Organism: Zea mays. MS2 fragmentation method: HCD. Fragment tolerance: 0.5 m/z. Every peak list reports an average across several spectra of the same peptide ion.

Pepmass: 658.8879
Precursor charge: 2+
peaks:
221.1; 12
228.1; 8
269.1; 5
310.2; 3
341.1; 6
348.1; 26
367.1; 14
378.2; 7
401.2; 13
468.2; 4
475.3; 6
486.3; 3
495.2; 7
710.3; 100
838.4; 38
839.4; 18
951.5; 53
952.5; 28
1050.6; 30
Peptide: EHVIKPVIPER
Match confidence: very strong
Not ruled out: none
Modified residues: none
Explained intensity: 80%
Cleavages seen: 5 of 10
Assignments:
401.2  y3
710.3  y6
838.4  y7
951.5  y8
1050.6  y9
348.1  b3-18
839.4  y7 M+1
952.5  y8 M+1